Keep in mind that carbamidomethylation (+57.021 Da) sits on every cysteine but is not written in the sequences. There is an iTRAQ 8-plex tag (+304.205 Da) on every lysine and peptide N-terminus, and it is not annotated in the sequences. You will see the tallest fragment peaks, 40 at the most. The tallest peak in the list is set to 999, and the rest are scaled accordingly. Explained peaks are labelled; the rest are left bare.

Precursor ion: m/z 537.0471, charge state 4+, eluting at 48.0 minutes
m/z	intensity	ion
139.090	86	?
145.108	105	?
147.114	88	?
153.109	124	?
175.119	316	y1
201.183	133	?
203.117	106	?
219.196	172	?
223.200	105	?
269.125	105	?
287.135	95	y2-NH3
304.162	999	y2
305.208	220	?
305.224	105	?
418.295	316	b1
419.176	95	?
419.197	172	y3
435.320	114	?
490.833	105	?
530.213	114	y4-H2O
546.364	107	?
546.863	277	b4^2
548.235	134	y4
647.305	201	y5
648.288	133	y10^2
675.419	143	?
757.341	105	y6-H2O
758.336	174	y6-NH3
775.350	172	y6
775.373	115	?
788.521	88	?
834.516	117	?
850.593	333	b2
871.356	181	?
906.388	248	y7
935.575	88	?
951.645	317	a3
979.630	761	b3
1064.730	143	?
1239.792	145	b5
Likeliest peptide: LKEIFMQVEDER
Reliability: firm
Other contenders: nothing close
Chemical formula: C81[13C]14H157N23[15N]2O28S
Monoisotopic mass: 2144.1761 Da
Matched intensity: 65%
Source protein: Myosin heavy chain 10 (MYH10, A0ABI7Z1Y0)
Residues: 1872-1883
Order not fixed by the main ion series: none

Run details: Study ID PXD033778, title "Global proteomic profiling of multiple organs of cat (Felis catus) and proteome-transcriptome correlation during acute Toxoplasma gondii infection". Sample source (organism): Felis catus. Proteolysis: trypsin. Spectrometer: TripleTOF 5600.